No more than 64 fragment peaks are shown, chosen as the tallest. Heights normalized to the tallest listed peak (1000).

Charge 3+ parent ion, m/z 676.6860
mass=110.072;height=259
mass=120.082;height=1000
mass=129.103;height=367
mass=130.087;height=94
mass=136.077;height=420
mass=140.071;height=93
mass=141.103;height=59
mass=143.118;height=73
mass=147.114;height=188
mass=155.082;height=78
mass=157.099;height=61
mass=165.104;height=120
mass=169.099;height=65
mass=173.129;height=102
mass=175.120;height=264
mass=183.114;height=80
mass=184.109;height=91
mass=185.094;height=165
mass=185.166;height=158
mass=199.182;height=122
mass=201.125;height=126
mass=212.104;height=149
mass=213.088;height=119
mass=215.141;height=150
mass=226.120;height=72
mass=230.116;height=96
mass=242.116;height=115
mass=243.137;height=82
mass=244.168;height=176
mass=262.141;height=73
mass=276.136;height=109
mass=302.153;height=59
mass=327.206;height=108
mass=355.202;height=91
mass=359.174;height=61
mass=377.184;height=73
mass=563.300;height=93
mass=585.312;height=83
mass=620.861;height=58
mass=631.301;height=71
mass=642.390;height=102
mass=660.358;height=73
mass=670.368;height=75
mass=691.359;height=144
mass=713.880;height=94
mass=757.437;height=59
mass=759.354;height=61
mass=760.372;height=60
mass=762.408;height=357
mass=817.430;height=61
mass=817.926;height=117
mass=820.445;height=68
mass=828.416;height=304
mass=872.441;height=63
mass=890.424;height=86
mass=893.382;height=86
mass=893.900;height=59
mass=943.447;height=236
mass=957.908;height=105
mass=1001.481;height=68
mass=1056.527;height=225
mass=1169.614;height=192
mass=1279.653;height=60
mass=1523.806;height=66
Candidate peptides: {"QTFQPSGILLDHQTWTR": "near certain, 99%"}
Precursor error: +6.7 ppm
Explained intensity: 54%
Protein match: Laminin subunit alpha-3 (LAMA3, Q16787)
Organism: Homo sapiens
Neutral mass: 2027.036 Da
Stretches of unproven order: Q1-T2, G7-I8, T14-T16
Marked peaks: 110.072 -> H immonium, 120.082 -> F immonium, 157.099 -> internal-PS-CO, 175.120 -> y1, 185.094 -> internal-PS, 212.104 -> b2-H2O, 213.088 -> b2-NH3, 226.120 -> internal-QP, 230.116 -> b2, 242.116 -> internal-PSG, 276.136 -> internal-FQ, 355.202 -> internal-PSGI, 359.174 -> b3-H2O, 377.184 -> b3, 563.300 -> y4, 585.312 -> y9(2+), 670.368 -> y11(2+), 691.359 -> y5, 713.880 -> y12(2+), 762.408 -> y13(2+), 817.430 -> y14-H2O(2+), 817.926 -> y14-NH3(2+), 828.416 -> y6, 943.447 -> y7, 1056.527 -> y8, 1169.614 -> y9, 1523.806 -> y13

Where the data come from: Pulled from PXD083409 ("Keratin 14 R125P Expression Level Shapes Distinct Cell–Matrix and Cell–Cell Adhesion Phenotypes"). Organism(s): Homo sapiens. Recorded for this sample: material: integrin adhesion complexes from keratinocytes; time: 72 h culture; extract: DTBP-crosslinked integrin adhesion complex isolation, in-gel trypsin digestion. Proteins were subjected to digestion with trypsin. Source instrument: Q Exactive HF.